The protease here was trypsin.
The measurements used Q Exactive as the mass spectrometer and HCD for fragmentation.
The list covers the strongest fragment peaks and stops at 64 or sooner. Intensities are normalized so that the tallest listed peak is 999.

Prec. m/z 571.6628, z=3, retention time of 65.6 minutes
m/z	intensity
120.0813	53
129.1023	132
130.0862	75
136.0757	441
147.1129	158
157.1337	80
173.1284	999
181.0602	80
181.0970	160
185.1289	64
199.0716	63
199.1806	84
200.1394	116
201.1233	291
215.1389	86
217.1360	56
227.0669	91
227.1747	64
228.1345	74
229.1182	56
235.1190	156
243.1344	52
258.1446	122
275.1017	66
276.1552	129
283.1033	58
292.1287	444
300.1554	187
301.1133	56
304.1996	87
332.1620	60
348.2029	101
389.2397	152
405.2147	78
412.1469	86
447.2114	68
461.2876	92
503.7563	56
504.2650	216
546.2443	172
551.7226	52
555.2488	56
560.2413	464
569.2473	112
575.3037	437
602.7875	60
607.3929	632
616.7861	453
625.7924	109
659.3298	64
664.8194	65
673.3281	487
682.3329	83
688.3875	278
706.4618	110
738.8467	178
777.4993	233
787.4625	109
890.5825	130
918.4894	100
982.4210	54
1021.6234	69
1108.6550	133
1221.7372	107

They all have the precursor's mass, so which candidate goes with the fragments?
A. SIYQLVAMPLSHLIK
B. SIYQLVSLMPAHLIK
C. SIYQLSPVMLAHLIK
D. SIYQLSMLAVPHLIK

D
The matched b and y ions number 4 for A, 4 for B, 5 for C and 10 for D.

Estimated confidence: 99%
Peaks accounted for: y1-H2O 129.1023, y1-NH3 130.0862, imm(Y) 136.0757, y1 147.1129, a2 173.1284, b2 201.1233, y5 2+ 304.1996, internal LSM 332.1620, internal PHL 348.2029, internal IYQ 405.2147, internal PHLI 461.2876, y5 607.3929, y6 706.4618, y7 777.4993, y8 890.5825, y9 1021.6234, y10 1108.6550, y11 1221.7372
Likely co-fragmented peptide: EDGQVADREHLLMVLADLEK (4+), giving y2 276.1552, y3 389.2397, y4 504.2650, y5 575.3037, y6 688.3875